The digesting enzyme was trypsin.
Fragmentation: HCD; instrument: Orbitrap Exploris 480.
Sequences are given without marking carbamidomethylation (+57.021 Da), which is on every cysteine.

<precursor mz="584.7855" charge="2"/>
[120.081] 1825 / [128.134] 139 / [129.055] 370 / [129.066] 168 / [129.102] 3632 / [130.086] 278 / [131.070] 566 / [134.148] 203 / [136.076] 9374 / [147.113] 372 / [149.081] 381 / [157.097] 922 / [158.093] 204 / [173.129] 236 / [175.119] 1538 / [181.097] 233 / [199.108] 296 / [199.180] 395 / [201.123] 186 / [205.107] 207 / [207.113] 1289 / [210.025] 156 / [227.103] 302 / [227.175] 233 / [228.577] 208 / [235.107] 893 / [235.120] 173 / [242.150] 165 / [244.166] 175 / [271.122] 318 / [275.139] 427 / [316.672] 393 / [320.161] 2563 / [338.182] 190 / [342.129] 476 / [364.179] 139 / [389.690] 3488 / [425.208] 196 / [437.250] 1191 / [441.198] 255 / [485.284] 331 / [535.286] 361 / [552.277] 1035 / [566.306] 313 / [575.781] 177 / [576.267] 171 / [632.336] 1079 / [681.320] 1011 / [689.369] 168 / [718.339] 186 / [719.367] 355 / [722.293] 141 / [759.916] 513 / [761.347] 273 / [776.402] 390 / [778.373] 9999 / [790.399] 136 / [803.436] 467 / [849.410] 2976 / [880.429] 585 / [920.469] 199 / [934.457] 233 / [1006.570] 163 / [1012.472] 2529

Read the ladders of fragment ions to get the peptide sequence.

The precursor at m/z 584.7855 with charge 2+ has a neutral mass of 1167.556 Da.

y fragments, read from the C-terminus, starting with one water and one proton (19.018):
y1 175.119: +156.101 = R
y2 338.182: +163.063 = Y
y3 437.250: +99.068 = V
y4 552.277: +115.027 = D
y5 681.320: +129.043 = E
y6 778.373: +97.053 = P
y7 849.410: +71.037 = A
y8 1012.472: +163.062 = Y
The whole peptide (MH+) lies 156.09 above the last y ion, matching tentatively R, or G + V, order unknown

From the N-terminus, the b series, with one proton (1.007) as its origin:
b(n) 157.097: +156.090 = tentatively R, or G + V, order unknown
b(n) 320.161: +163.064 = Y

These singly charged ions give only part of the sequence: <156.090>YAPEDVYR.

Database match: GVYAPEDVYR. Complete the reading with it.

156.090 = GV (calculated 156.090)
Total: 1167.556 Da calculated, 1167.556 Da from the precursor.

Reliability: high, 99%
Identified fragments:
m/z 129.10: a2+
m/z 136.08: immonium Y
m/z 157.10: b2+
m/z 158.09: y1-NH3+
m/z 175.12: y1+
m/z 199.11: int. PE-CO
m/z 207.11: int. YA-CO
m/z 227.10: int. PE
m/z 235.11: int. YA
m/z 320.16: b3+
m/z 338.18: y2+
m/z 342.13: int. PED
m/z 389.69: y6++
m/z 425.21: y7++
m/z 437.25: y3+
m/z 441.20: int. PEDV
m/z 552.28: y4+
m/z 575.78: precursor-H2O++
m/z 576.27: precursor-NH3++
m/z 681.32: y5+
m/z 761.35: y6-NH3+
m/z 778.37: y6+
m/z 849.41: y7+
m/z 1012.47: y8+